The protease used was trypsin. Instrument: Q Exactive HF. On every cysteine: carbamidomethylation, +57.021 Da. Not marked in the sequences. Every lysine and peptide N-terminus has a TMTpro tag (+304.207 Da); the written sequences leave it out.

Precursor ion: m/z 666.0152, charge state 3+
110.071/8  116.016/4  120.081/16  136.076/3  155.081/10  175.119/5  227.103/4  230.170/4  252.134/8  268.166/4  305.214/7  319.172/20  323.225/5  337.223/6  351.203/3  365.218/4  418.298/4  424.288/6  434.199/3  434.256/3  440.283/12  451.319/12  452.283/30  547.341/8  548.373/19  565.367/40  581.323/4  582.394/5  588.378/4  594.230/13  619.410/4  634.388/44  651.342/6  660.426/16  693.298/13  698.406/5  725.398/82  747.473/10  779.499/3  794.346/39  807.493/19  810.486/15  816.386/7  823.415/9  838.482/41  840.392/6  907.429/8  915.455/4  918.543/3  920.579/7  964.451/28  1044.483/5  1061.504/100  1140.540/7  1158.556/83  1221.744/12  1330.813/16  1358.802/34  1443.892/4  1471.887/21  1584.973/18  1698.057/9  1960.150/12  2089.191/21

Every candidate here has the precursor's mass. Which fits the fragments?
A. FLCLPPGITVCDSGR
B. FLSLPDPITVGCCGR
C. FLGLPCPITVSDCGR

Chosen: A (FLCLPPGITVCDSGR).

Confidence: high
Ions assigned:
120.081	immonium F
155.081	int(PG)
175.119	y1
252.134	int(PPG)
268.166	int(PGI)
305.214	whole tag
319.172	y3
365.218	int(LPPG)
424.288	a1
434.199	y4
452.283	b1
565.367	b2
594.230	y5
693.298	y6
725.398	b3
794.346	y7
810.486	a4
838.482	b4
907.429	y8
964.451	y9
1044.483	y10-NH3
1061.504	y10
1140.540	y11-H2O
1158.556	y11